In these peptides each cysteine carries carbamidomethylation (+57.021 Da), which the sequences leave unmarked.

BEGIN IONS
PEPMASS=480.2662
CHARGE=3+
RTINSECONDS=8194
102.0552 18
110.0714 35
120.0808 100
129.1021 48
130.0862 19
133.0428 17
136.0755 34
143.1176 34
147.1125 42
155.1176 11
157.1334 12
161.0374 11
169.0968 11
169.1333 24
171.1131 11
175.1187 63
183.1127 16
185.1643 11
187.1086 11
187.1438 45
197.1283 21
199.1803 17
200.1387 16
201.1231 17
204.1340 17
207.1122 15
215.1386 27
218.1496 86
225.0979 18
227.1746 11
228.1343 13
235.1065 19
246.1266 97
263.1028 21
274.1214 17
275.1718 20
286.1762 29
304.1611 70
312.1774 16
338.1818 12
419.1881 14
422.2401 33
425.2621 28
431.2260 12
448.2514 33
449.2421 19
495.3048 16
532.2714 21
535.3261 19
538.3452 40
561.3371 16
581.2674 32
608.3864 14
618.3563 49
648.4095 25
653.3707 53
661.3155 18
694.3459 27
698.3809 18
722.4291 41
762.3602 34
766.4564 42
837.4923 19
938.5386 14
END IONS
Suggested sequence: CILNTALDLLHR - 99%
Molecular formula: C62H107N19O18S; Monoisotopic mass: 1437.7762 Da; Error: +0.4 ppm; Explained intensity: 27%; Bond coverage: 9 of 11; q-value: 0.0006; Observed mass: 1437.777 Da; Stretches of unproven order: C1-I2, L3-N4
Marked peaks: imm H = 110.0714, a1 = 133.0428, y1 = 175.1187, a2 = 246.1266, b2 = 274.1214, internal TAL = 286.1762, y2 = 312.1774, y3 = 425.2621, y4 = 538.3452, y5 = 653.3707, y6 = 766.4564, y7 = 837.4923, y8 = 938.5386

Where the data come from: The biological material was derived from Mus musculus. The sample: genotype: wild type. Proteolysis was carried out with trypsin. Instrument: Q Exactive Plus, HCD.